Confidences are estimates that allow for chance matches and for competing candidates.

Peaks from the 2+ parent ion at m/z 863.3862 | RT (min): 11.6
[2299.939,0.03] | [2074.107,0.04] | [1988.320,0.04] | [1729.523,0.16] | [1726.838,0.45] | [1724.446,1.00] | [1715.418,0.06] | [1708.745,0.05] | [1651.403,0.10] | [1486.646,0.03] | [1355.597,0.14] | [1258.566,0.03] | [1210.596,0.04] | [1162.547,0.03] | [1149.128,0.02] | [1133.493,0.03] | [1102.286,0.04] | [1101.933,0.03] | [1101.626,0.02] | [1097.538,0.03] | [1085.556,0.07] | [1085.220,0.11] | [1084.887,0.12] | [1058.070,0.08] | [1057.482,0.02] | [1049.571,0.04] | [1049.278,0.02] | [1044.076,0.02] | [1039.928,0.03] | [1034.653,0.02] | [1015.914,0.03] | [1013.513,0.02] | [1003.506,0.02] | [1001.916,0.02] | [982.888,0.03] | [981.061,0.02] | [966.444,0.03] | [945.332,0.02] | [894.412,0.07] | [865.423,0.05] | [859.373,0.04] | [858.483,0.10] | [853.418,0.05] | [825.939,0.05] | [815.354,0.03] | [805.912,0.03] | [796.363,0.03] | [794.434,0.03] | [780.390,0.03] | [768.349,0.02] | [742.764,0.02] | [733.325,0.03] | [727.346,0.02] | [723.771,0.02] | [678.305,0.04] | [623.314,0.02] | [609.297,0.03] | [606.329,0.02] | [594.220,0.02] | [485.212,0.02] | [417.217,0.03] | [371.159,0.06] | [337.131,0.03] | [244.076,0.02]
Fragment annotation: y6 (609.297); y13^2 (678.305); y14-H2O^2 (733.325); y9 (894.412); y10 (1057.482); y12 (1258.566); y13 (1355.597); b14-NH3 (1486.646)
Proposed sequence: NQQPSNYGPMKSGNFG
Assignment confidence: 0.90
Close rivals: none
Modified residues: none
Molecular formula: C73H108N22O25S
Mass error: +0.1 ppm
Bonds covered: 5 of 15
Protein's organism: Mus musculus
Order taken from the database: N1-Q3, S5-N6, G8-M10, K11-G16

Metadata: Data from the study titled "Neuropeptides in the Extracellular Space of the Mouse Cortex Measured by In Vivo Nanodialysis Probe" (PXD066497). Sample from Mus musculus. Protease digestion: not performed. Measured on timsTOF Pro.